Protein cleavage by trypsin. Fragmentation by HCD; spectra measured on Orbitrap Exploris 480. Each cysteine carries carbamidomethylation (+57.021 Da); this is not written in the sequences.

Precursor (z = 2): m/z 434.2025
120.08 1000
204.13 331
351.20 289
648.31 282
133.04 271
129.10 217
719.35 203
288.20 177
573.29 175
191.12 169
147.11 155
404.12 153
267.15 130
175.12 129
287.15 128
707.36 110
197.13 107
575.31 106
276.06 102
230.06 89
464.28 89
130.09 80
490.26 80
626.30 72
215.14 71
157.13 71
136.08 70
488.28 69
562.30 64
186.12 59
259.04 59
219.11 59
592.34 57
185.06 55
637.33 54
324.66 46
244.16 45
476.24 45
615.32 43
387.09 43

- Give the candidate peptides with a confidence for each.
  CDQIFGK
Match probability: 90%

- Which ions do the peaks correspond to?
  120.08 = imm F, 129.10 = y1-H2O+, 130.09 = y1-NH3+, 133.04 = a1+, 147.11 = y1+, 186.12 = y2-H2O+, 204.13 = y2+, 276.06 = b2+, 351.20 = y3+, 387.09 = b3-NH3+, 404.12 = b3+, 464.28 = y4+, 575.31 = y5-NH3+, 592.34 = y5+, 707.36 = y6+